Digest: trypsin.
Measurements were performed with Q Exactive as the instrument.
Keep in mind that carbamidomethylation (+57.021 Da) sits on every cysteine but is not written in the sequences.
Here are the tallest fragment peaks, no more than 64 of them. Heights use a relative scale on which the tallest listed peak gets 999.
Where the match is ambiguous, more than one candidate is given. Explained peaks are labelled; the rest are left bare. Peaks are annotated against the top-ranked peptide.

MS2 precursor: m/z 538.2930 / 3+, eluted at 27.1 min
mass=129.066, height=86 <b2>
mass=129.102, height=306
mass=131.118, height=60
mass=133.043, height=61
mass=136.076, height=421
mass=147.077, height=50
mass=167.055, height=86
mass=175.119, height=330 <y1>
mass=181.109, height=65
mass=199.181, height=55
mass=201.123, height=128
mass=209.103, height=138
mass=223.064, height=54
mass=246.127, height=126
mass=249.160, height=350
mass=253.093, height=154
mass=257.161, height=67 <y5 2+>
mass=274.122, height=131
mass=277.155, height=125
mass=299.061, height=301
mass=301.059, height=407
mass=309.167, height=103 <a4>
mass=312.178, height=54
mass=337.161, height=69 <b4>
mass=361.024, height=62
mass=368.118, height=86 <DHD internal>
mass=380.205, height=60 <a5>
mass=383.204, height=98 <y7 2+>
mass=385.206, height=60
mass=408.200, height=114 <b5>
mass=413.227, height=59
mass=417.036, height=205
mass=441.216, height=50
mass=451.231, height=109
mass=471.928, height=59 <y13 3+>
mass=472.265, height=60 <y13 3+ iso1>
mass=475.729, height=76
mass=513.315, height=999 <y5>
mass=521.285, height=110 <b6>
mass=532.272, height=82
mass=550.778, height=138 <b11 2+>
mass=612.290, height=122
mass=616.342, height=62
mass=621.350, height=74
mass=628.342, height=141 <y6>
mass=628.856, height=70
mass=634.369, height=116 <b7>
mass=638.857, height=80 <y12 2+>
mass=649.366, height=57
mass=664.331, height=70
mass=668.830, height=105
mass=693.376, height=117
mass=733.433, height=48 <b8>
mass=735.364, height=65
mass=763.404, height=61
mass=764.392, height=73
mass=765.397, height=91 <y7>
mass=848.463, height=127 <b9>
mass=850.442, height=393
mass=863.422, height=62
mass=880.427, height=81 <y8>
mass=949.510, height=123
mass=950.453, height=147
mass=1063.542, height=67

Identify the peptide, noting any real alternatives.
GAAHALLVDHDPAAVR [high, 90%]
Looks chimeric with: YLLCISQANHTHR, 3+, precursor 538.27. Ions: 277.155: b2 | 312.178: y2 | 413.227: y3 | 664.331: y5 | 735.364: y6 | 863.422: y7 | 950.453: y8 | 1063.542: y9